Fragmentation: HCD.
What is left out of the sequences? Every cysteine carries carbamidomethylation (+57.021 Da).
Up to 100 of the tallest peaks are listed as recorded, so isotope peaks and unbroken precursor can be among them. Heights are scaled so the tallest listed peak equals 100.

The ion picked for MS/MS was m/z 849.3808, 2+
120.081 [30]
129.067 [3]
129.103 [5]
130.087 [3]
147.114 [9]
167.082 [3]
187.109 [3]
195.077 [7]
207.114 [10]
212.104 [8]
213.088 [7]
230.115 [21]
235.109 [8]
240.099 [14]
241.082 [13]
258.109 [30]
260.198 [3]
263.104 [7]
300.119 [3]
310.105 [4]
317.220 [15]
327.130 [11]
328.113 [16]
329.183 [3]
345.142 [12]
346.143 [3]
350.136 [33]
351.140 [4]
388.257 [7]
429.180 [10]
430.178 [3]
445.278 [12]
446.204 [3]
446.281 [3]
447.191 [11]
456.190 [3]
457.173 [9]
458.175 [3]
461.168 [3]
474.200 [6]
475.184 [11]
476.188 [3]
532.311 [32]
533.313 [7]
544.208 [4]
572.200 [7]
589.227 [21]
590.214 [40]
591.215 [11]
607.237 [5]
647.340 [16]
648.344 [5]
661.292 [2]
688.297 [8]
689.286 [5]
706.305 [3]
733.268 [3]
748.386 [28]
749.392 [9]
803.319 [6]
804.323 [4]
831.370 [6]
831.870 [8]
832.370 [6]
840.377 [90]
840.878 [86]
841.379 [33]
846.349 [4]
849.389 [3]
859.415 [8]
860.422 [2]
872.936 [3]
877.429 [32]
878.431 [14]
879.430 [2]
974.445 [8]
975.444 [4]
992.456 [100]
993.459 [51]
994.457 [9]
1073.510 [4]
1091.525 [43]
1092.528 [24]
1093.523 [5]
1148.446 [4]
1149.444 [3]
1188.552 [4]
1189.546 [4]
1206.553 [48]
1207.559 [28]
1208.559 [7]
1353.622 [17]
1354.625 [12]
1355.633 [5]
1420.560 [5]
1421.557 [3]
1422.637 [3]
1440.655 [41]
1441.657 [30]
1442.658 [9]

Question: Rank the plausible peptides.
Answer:
  QESFDVDETDSGAGLK, 99%

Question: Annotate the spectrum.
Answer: 147.114 -> y1 +K, 260.198 -> y2 +L, 317.220 -> y3 +G, 388.257 -> y4 +A, 445.278 -> y5 +G, 532.311 -> y6 +S, 647.340 -> y7 +D, 748.386 -> y8 +T, 877.429 -> y9 +E, 992.456 -> y10 +D, 1091.525 -> y11 +V, 1206.553 -> y12 +D, 1353.622 -> y13 +F, 1440.655 -> y14 +S, 258.109 -> b2 +QE, 345.142 -> b3 +S, 607.237 -> b5 +FD, 706.305 -> b6 +V, 129.103 -> y1-H2O, 130.087 -> y1-NH3, 859.415 -> y9-H2O, 974.445 -> y10-H2O, 1073.510 -> y11-H2O, 1188.552 -> y12-H2O, 1422.637 -> y14-H2O, 240.099 -> b2-H2O, 241.082 -> b2-NH3, 327.130 -> b3-H2O, 328.113 -> b3-NH3, 474.200 -> b4-H2O, 475.184 -> b4-NH3, 589.227 -> b5-H2O, 590.214 -> b5-NH3, 688.297 -> b6-H2O, 689.286 -> b6-NH3, 803.319 -> b7-H2O, 1148.446 -> b10-H2O, 1420.560 -> b14-H2O, 230.115 -> a2, 840.377 -> p-H2O++, 129.067 -> GA internal, 207.114 -> SF-CO internal, 235.109 -> SF internal, 263.104 -> FD internal, 350.136 -> SFD internal, 120.081 -> imm F, 346.143 -> b3 M+1, 351.140 -> SFD internal M+1, 446.281 -> y5 M+1, 476.188 -> b4-NH3 M+1, 533.313 -> y6 M+1, 591.215 -> b5-NH3 M+1, 648.344 -> y7 M+1, 749.392 -> y8 M+1, 804.323 -> b7-H2O M+1, 840.878 -> p-H2O++ M+1, 841.379 -> p-H2O++ M+2, 860.422 -> y9-H2O M+1, 878.431 -> y9 M+1, 879.430 -> y9 M+2, 975.444 -> y10-H2O M+1, 993.459 -> y10 M+1, 994.457 -> y10 M+2, 1092.528 -> y11 M+1, 1093.523 -> y11 M+2, 1149.444 -> b10-H2O M+1, 1189.546 -> y12-H2O M+1, 1207.559 -> y12 M+1, 1208.559 -> y12 M+2, 1354.625 -> y13 M+1, 1355.633 -> y13 M+2, 1421.557 -> b14-H2O M+1, 1441.657 -> y14 M+1, 1442.658 -> y14 M+2